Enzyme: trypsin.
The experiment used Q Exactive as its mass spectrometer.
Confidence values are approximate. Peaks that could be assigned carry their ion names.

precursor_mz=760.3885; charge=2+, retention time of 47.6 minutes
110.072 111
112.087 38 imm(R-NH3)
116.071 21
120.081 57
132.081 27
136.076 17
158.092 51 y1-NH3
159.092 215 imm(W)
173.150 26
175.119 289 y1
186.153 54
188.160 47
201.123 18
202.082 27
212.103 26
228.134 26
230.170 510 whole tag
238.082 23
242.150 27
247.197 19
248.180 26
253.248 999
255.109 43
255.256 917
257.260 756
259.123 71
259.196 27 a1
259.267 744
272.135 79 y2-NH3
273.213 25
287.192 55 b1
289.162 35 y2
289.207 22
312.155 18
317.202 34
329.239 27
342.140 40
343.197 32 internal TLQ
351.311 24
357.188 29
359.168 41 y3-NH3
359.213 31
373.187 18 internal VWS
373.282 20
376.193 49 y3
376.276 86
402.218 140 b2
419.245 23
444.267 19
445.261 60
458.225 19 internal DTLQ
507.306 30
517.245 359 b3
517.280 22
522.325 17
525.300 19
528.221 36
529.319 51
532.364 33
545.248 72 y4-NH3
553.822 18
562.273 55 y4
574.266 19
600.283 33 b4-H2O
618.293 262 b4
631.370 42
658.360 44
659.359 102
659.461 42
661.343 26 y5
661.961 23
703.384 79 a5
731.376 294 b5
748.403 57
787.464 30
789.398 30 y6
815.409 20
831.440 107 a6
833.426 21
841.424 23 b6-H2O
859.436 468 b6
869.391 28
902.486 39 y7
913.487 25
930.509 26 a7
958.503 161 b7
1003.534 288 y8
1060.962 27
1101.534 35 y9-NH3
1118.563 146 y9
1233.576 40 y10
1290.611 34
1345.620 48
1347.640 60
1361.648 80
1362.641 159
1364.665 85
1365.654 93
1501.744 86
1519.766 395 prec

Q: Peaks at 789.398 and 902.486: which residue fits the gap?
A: Gap 113.088: leucine or isoleucine (L/I), residue mass 113.084.

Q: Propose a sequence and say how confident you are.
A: {"[+229.1629]-GDDTLQVWSNR": "99%"}